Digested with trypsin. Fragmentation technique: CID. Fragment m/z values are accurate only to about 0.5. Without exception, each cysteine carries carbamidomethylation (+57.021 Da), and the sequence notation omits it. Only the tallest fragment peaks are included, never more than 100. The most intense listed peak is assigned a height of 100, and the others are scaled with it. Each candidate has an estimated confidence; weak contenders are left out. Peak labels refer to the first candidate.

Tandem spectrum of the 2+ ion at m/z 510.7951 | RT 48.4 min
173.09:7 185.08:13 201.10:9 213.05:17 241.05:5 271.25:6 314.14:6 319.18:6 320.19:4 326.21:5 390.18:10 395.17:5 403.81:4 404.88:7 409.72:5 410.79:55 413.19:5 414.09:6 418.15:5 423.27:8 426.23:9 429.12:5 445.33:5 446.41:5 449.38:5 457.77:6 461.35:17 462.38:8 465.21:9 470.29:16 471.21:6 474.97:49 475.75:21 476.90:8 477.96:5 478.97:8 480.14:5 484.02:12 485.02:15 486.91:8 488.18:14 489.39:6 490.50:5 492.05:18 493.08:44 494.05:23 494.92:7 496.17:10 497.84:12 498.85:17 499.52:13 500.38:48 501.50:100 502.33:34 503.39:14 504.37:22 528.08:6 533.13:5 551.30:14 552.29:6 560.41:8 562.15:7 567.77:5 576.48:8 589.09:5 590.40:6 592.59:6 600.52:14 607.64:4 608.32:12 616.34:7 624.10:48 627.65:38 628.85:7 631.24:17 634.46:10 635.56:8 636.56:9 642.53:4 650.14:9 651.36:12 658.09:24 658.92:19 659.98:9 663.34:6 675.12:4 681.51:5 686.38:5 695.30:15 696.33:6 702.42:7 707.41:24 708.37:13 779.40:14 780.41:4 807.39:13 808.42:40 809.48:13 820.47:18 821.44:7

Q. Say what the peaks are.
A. prec-H2O++ (501.50); y8 (808.42); b6 (631.24); b2 (213.05); y5 or y9++ (461.35); y7 (695.30); y8 M+1 (809.48); a2 (185.08); y6 (608.32); y4 (390.18); b5 (560.41); b7 (702.42); y3 (319.18); y7 M+1 (696.33); b4 (413.19); b3 (326.21); b4-H2O (395.17)

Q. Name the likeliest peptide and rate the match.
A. VLLSFAAGSR
Confidence: almost certain, 99%